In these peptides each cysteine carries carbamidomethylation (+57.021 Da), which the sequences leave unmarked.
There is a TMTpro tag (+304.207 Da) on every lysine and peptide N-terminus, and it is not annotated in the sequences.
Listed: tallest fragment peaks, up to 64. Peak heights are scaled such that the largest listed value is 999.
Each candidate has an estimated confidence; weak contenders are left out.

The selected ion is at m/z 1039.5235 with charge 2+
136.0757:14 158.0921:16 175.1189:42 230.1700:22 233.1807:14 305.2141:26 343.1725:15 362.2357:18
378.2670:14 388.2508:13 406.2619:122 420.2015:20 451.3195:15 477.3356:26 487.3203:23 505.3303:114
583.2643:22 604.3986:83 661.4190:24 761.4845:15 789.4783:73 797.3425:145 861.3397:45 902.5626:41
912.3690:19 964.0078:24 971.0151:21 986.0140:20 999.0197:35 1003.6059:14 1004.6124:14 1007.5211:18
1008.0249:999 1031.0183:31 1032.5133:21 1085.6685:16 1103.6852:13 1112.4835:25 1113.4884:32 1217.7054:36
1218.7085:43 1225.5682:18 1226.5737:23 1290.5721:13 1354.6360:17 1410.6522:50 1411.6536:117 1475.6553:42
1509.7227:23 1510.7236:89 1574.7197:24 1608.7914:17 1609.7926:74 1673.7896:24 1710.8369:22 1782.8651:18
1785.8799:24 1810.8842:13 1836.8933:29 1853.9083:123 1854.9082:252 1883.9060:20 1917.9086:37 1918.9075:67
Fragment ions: 175.1189 (y1); 420.2015 (y4); 583.2643 (y5); 861.3397 (y7); 406.2619 (b1); 505.3303 (b2); 604.3986 (b3); 661.4190 (b4); 789.4783 (b5); 902.5626 (b6); 1003.6059 (b7); 1217.7054 (b9); 158.0921 (y1-NH3); 797.3425 (y7-CH4SO); 912.3690 (y8-CH4SO); 1112.4835 (y10-CH4SO); 1225.5682 (y11-CH4SO); 1410.6522 (y13-CH4SO); 1509.7227 (y14-CH4SO); 1608.7914 (y15-CH4SO); 487.3203 (b2-H2O); 378.2670 (a1); 477.3356 (a2); 761.4845 (a5); 1007.5211 (p-CH4SO++); 1031.0183 (p-NH3++); 136.0757 (immonium Y); 305.2141 (whole tag); 1004.6124 (b7 isotope); 1113.4884 (y10-CH4SO isotope); 1218.7085 (b9 isotope); 1226.5737 (y11-CH4SO isotope)
Likeliest peptide: TVVGQITVDM[Oxidation]MYGGMR
Confidence: 50%
Alternatives: TVVGQITVDMM[Oxidation]YGGMR, probability 50%
The peaks do not settle the modification site.

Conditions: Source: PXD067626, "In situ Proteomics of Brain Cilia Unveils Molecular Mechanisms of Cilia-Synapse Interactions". The analysed material came from Mus musculus. Sample details: extract: streptavidin-enriched biotinylated proteins; fraction: fraction 10. Digestion protease: trypsin. Fragmentation technique: HCD.